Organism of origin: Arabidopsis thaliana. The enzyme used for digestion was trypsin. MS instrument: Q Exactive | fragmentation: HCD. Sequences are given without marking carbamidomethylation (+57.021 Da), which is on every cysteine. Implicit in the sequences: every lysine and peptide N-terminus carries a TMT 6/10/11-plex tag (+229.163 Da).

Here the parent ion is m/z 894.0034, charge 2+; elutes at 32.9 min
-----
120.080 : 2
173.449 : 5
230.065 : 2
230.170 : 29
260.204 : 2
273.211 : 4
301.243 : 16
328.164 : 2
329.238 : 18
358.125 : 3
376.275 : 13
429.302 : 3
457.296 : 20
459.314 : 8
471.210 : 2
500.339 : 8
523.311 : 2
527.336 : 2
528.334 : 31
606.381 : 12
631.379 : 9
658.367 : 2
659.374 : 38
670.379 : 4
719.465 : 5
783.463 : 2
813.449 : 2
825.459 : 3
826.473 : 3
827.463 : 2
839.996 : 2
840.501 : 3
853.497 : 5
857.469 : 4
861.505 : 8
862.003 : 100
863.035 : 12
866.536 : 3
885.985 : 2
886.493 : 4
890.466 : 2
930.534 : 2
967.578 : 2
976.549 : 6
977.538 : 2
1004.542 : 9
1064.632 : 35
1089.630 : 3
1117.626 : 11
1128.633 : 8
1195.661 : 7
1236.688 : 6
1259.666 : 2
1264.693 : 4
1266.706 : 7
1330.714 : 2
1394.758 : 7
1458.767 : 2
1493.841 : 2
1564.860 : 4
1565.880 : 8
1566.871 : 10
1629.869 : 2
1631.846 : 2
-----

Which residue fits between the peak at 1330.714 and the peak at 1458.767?
The separation is 128.053, consistent with glutamine (Q) at residue mass 128.059.

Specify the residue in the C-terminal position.
Residue: lysine (K).

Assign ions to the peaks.
376.275 y1 +K | 523.311 y2 +M(ox) | 670.379 y3 +F | 783.463 y4 +I | 930.534 y5 +F | 1128.633 y7 +PT | 1259.666 y8 +M | 1330.714 y9 +A | 1458.767 y10 +Q | 329.238 b1 +V | 457.296 b2 +Q | 528.334 b3 +A | 659.374 b4 +M | 857.469 b6 +PT | 1004.542 b7 +F | 1117.626 b8 +I | 1264.693 b9 +F | 459.314 y2-CH4SO | 606.381 y3-CH4SO | 719.465 y4-CH4SO | 866.536 y5-CH4SO | 967.578 y6-CH4SO | 1064.632 y7-CH4SO | 1266.706 y9-CH4SO | 301.243 a1 | 429.302 a2 | 500.339 a3 | 631.379 a4 | 976.549 a7 | 1089.630 a8 | 862.003 prec-CH4SO^2 | 120.080 imm F | 230.170 tag ion

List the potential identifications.
VQAMPTFIFM(ox)K - 99%

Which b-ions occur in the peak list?
b1, b2, b3, b4, b6, b7, b8 and b9.

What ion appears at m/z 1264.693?
m/z 1264.693 = b9; the first 9 residues (VQAMPTFIF), charge 1+.

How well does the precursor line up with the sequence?
The deviation from the calculated m/z of 894.0036 is -0.3 ppm.

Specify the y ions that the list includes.
y1, y2, y3, y4, y5, y7, y8, y9 and y10.